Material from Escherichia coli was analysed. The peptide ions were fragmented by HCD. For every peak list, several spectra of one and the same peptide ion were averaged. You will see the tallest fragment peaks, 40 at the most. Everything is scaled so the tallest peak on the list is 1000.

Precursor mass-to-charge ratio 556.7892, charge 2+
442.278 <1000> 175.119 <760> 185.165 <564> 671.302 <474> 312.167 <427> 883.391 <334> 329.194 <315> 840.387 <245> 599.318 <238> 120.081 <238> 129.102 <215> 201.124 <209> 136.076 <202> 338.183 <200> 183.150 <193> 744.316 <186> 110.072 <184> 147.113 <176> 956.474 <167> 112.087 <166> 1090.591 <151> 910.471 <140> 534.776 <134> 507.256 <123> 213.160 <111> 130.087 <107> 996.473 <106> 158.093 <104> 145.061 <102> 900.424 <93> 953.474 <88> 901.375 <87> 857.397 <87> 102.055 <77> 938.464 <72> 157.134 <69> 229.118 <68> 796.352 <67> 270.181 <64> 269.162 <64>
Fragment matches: 112.087 -> immonium R-NH3, 136.076 -> immonium Y, 158.093 -> y1-NH3, 175.119 -> y1, 185.165 -> a2, 213.160 -> b2, 270.181 -> b3, 312.167 -> y3-NH3, 329.194 -> y3, 442.278 -> y4, 507.256 -> y9++, 671.302 -> b6, 883.391 -> y8-NH3, 900.424 -> y8, 910.471 -> a9, 938.464 -> b9, 996.473 -> y9-NH3
Putative peptide: VIGYTDLPGR and a sodium ion in place of a proton (+21.982 Da), position not fixed by the fragments - 99%
Species: Escherichia coli